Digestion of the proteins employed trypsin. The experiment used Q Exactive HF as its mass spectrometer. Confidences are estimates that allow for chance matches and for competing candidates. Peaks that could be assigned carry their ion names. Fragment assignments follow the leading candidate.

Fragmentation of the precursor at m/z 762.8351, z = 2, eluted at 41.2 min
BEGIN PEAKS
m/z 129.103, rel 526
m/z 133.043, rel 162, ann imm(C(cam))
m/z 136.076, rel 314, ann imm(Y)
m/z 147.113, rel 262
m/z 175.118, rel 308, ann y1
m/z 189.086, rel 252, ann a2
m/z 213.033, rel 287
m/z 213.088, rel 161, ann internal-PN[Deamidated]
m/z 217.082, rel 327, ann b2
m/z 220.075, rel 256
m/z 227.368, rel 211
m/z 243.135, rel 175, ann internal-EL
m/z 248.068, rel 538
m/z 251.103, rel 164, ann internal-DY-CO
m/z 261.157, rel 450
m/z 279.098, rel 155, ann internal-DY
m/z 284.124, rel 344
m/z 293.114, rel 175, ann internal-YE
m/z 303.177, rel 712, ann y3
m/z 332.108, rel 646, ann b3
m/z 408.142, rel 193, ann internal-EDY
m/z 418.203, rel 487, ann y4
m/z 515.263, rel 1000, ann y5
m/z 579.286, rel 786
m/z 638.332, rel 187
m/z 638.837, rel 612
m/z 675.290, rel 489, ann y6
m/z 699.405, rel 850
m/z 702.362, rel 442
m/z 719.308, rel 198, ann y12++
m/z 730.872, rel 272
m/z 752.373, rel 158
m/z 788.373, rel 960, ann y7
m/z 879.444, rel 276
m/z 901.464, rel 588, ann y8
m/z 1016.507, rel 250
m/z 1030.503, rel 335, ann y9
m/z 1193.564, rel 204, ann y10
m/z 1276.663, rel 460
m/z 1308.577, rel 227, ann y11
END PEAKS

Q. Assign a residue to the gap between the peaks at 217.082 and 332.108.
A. gap=115.026; residue=aspartate (D); residue mass=115.027

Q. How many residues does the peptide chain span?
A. Residues: 13.

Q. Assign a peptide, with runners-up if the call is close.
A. SEDYELLC[Carbamidomethyl]PN[Deamidated]GAR
Estimated confidence: 98%

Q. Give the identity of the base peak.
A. The ion y5 gives the peak at m/z 515.263; it corresponds to the last 5 residues (PNGAR), charge 1+.

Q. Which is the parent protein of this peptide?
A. Melanotransferrin (MELTF, P08582), residues 596 to 608.